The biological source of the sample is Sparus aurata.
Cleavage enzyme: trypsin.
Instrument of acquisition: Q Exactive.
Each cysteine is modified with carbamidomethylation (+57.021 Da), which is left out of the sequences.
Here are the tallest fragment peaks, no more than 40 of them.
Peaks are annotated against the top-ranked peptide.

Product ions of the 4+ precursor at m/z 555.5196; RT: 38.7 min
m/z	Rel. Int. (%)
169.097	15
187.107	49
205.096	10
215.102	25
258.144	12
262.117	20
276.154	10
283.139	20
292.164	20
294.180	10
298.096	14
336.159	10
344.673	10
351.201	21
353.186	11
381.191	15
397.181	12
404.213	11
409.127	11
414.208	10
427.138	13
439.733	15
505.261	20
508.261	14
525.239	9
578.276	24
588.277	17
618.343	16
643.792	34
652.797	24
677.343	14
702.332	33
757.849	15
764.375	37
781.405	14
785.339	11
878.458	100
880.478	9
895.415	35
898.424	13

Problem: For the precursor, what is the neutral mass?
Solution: Take the m/z, subtract 1.00728, multiply what remains by 4, and you get 2218.049 Da.

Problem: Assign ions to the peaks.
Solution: 169.097 int(PA); 258.144 y2-H2O; 276.154 y2; 283.139 int(PAN); 292.164 b2; 298.096 int(CH); 336.159 b6-NH3 2+; 344.673 b6 2+; 397.181 int(PANN); 404.213 y3; 409.127 int(ECH-H2O); 427.138 int(ECH); 439.733 y7 2+; 505.261 y4; 508.261 y8 2+; 525.239 int(PANNQ); 588.277 y9 2+; 618.343 y5; 643.792 y10-H2O 2+; 652.797 y10 2+; 702.332 y11 2+; 757.849 y12-NH3 2+; 764.375 y6-NH3; 781.405 y6; 878.458 y7

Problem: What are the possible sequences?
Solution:
#1 YKPANNQVECHPYLTQEK, probability 0.99

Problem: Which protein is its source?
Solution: aldose reductase (AKR1B1, A0A671YI04), residues 194 to 211.

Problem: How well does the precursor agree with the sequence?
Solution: The mass error is +0.7 ppm, as the calculated m/z is 555.5192.